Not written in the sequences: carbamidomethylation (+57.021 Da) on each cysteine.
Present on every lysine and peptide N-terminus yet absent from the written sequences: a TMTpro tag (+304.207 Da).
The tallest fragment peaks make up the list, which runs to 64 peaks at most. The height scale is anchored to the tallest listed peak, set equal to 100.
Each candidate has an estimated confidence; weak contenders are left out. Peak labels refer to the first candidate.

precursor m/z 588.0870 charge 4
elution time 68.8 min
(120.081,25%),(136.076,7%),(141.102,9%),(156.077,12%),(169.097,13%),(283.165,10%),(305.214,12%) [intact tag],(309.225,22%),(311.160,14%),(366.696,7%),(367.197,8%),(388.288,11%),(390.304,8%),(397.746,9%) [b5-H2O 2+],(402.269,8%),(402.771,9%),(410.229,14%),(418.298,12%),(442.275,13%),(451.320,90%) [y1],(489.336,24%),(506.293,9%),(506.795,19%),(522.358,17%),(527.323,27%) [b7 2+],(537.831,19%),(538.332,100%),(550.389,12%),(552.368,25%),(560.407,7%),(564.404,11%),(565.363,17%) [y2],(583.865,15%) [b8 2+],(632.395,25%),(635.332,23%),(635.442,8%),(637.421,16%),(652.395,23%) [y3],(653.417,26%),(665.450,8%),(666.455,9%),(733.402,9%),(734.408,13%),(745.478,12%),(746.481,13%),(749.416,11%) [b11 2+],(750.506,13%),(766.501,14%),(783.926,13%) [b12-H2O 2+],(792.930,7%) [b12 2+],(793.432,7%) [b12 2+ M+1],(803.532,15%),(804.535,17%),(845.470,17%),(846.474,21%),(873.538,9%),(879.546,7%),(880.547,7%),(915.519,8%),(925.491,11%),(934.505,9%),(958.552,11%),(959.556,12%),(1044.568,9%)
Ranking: {"VHGLTLQISEDSLSNK": "90%"}
Modified residues: only the fixed ones; Chemical formula: C90[13C]14H175N23[15N]4O33; Theoretical neutral mass: 2348.3197 Da; Error: -0.3 ppm; Share of listed intensity explained: 23%; Organism: Mus musculus; Stretches of unproven order: V1-Q7, S9-D11

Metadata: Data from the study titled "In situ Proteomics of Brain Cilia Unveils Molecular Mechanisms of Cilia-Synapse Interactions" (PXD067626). The biological material was derived from Mus musculus. Proximity biotinylation with an Arl13b-TurboID knock-in mouse was used to map the proteome of primary cilia in brain and compare it with kidney cilia. Streptavidin-enriched biotinylated proteins from TurboID and control tissues were quantified by multiplexed TMTpro proteomics after high-pH fractionation. Sample details: extract: streptavidin-enriched biotinylated proteins; fraction: fraction 7. Digestion enzyme: trypsin. The technique used to fragment the peptides was HCD.